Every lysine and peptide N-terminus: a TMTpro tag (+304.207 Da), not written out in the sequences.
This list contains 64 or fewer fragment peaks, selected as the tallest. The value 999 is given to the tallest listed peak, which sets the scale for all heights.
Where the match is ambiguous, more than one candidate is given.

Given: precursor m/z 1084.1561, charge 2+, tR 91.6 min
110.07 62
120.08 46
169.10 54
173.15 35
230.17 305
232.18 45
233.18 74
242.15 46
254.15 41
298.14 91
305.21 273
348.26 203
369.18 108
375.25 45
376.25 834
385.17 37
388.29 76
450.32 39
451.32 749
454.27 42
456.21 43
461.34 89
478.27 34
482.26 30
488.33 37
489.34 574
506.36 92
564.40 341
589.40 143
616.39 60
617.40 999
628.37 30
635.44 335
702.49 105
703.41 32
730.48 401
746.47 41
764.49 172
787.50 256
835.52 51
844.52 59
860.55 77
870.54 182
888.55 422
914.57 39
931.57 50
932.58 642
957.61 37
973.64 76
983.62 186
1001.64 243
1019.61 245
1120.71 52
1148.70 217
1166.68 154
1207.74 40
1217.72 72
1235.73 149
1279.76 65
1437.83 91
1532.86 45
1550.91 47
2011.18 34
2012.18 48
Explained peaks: 120.08 (immonium F); 169.10 (internal PA); 242.15 (internal LQ); 298.14 (internal PAE); 305.21 (tag ion); 348.26 (a1); 369.18 (internal PAEA); 376.25 (b1); 385.17 (internal SPAE); 451.32 (y1); 461.34 (a2); 482.26 (internal PAEAL); 489.34 (b2); 564.40 (y2); 589.40 (a3); 617.40 (b3); 635.44 (y3); 702.49 (a4); 730.48 (b4); 746.47 (y4-H2O); 764.49 (y4); 787.50 (b5); 835.52 (y5); 860.55 (a6); 870.54 (b6-H2O); 888.55 (b6); 914.57 (y6-H2O); 932.58 (y6); 973.64 (a7); 983.62 (b7-H2O); 1001.64 (b7); 1019.61 (y7); 1120.71 (a8); 1148.70 (b8); 1166.68 (y8); 1207.74 (a9); 1217.72 (b9-H2O); 1235.73 (b9); 1279.76 (y9); 1437.83 (y11); 1532.86 (b12); 1550.91 (y12)
Sequence: ALQLGTLFSPAEALK
Assignment confidence: high
Also possible: -
Elemental formula: C88[13C]14H169N19[15N]4O27 | Calculated mass: 2166.2909 Da | Error: +3.1 ppm | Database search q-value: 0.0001 | Observed mass: 2166.298 Da | Order taken from the database: none

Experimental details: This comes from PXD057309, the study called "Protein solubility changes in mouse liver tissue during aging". Sampled organism(s): Mus musculus. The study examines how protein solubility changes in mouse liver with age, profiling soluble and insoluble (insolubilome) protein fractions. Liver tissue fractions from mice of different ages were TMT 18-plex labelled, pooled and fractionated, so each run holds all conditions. Conditions of this sample: run type: fraction series; material: liver; fraction: 15. Proteolytic enzyme: trypsin. Acquired on Orbitrap Exploris 480 with HCD.